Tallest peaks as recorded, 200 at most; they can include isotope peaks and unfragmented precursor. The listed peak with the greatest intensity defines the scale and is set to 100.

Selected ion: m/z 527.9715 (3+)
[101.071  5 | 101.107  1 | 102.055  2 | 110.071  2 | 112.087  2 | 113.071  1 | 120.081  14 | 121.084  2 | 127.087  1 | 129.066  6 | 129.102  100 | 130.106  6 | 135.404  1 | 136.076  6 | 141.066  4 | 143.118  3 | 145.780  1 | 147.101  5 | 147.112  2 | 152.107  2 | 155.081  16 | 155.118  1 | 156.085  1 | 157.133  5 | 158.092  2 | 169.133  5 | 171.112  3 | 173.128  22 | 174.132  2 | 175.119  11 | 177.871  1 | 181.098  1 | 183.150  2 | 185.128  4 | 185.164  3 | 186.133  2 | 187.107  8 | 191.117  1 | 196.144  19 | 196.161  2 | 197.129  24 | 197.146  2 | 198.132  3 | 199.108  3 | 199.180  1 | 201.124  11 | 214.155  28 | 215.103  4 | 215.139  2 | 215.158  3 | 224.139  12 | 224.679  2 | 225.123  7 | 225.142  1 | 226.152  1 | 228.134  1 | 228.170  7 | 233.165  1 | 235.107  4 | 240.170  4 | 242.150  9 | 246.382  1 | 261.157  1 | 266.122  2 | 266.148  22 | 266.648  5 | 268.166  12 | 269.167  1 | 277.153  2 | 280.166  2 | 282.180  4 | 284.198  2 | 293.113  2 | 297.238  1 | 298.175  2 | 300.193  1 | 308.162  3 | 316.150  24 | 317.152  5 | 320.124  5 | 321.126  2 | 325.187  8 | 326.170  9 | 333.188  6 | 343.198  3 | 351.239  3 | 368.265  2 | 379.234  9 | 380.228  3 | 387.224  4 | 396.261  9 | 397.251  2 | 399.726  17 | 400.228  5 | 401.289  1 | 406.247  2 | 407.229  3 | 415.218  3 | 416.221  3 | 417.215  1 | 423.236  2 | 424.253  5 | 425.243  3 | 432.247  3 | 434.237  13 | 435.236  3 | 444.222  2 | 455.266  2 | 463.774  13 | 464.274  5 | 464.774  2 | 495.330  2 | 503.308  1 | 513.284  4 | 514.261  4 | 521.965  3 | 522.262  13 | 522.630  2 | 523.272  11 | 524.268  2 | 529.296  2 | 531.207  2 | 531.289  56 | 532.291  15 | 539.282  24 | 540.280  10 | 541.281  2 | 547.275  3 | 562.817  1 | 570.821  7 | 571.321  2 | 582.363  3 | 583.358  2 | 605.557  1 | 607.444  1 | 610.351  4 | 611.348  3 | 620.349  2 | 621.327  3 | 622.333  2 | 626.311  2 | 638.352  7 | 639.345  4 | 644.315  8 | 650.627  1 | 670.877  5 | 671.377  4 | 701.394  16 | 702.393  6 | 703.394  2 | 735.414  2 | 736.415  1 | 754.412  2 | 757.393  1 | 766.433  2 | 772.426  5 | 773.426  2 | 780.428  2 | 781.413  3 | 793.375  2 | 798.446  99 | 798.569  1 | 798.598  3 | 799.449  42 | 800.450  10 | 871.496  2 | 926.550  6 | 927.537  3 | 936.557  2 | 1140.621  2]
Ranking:
1) QLTVDVKPGLPTGTR	99%
Formula: C69H120N20O22
Theoretical neutral mass: 1580.8886 Da
Assignments:
a1	101.07
Imm-K	101.11
Imm-R-NH3	112.09
internal PG-CO	127.09
internal GL-CO	143.12
internal PG	155.08
internal PG iso1	156.09
y1-NH3	158.09
internal GL	171.11
internal TV-CO	173.13
internal TV-CO iso1	174.13
y1	175.12
internal PT-H2O	181.10
internal VD-CO	187.11
internal LT-H2O	197.13
internal LT-H2O iso1	198.13
internal PT	199.11
internal TV	201.12
a2	214.16
internal VD	215.10
internal LT	215.14
a2 iso1	215.16
b2-H2O	224.14
b2-NH3	225.12
b2-H2O iso1	225.14
internal VK	228.17
b2	242.15
y5++	266.15
y5++ iso1	266.65
internal PGL	268.17
internal PGL iso1	269.17
internal TVD	316.15
internal TVD iso1	317.15
b3-H2O	325.19
b3-NH3	326.17
y3	333.19
b3	343.20
internal KPGL	396.26
y8++	399.73
y8++ iso1	400.23
internal TVDV	415.22
b4-H2O	424.25
b4-NH3	425.24
y4	434.24
y9-NH3++	455.27
y9++	463.77
y9++ iso1	464.27
y9++ iso2	464.77
y5-NH3	514.26
p-H2O+++	521.97
y5	531.29
y5 iso1	532.29
b5-H2O	539.28
b5-H2O iso1	540.28
b5-H2O iso2	541.28
y11++	570.82
y11++ iso1	571.32
b6-H2O	638.35
y13++	670.88
y13++ iso1	671.38
y7	701.39
y7 iso1	702.39
y7 iso2	703.39
y8-NH3	781.41
y8	798.45
y8 iso1	799.45
y8 iso2	800.45
y9	926.55

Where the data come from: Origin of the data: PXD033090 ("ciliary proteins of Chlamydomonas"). The biological source of the sample is Chlamydomonas reinhardtii. Recorded for this sample: strain: 21gr (CC-1690, mt+); genotype: wild type; material: cilia. For digestion, trypsin was used. Instrument: Q Exactive HF (fragmentation by HCD).